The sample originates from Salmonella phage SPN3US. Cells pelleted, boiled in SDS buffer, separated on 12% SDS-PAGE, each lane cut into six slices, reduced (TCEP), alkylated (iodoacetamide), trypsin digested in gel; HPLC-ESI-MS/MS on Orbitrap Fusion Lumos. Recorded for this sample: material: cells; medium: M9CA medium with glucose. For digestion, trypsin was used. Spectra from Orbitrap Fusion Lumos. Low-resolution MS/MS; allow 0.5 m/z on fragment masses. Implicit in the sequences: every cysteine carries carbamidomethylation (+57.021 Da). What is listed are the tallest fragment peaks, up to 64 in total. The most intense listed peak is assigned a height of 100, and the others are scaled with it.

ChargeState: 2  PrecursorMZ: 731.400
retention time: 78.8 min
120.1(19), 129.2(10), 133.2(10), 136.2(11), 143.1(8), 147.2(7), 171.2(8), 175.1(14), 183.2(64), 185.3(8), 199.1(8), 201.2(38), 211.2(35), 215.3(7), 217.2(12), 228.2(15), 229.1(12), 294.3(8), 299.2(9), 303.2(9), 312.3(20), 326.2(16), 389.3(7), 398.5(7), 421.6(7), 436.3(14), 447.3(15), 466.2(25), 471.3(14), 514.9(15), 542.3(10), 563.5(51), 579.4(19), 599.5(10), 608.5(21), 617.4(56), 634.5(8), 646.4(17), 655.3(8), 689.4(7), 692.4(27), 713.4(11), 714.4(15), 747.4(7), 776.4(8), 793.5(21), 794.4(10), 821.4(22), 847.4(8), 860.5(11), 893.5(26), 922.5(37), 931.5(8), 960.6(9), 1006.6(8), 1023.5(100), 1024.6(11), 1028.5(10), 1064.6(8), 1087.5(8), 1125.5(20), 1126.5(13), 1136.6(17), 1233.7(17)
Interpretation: DLPITTELLYQR
ID confidence: secure, 99%
Modifications: none
Elemental formula: C66H108N16O21
Matched intensity: 43%
Bond coverage: 10 of 11
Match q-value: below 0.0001
Explained peaks:
136.2,immonium Y
175.1,y1
201.2,a2
211.2,b2-H2O
229.1,b2
303.2,y2
326.2,b3
466.2,y3
579.4,y4
617.4,y10++
692.4,y5
821.4,y6
922.5,y7
1006.6,y8-NH3
1023.5,y8
1024.6,y8 iso1
1136.6,y9
1233.7,y10